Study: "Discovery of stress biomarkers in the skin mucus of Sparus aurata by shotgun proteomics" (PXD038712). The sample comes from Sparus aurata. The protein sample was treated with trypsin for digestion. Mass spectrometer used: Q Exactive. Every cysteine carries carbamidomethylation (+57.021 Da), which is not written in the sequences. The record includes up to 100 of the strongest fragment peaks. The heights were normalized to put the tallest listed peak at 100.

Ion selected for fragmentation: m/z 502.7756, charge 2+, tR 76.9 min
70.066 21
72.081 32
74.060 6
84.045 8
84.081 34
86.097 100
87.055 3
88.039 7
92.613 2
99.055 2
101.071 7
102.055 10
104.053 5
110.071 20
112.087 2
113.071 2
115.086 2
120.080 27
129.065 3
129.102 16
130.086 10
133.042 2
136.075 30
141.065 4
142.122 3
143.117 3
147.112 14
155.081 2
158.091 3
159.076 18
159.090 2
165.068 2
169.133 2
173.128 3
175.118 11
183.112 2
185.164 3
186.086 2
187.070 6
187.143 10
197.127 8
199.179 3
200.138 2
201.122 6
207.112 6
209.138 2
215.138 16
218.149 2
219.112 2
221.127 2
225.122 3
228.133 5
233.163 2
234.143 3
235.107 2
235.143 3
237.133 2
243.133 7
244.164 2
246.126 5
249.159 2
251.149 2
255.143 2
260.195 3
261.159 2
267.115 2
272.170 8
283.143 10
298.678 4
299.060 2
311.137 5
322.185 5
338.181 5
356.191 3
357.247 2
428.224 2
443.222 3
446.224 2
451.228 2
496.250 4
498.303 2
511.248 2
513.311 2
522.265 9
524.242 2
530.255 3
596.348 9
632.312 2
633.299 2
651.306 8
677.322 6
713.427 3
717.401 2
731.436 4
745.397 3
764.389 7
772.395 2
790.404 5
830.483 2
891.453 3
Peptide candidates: {"ITLFEEPR": "very high, 99%"}
Chemical formula: C46H73N11O14
Intensity explained: 38%
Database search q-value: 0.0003
Taxon: Sparus aurata
Precursor neutral mass: 1003.537 Da
Peak labels:
imm P 70.066
imm T 74.060
imm E-H2O 84.045
imm L/I 86.097
imm E 102.055
imm R-NH3 112.087
imm F 120.080
y1-NH3 158.091
y1 175.118
a2 187.143
b2-H2O 197.127
b2 215.138
y2-NH3 255.143
y2 272.170
y4 530.255
y5 677.322
y6-H2O 772.395
y6 790.404
y7 891.453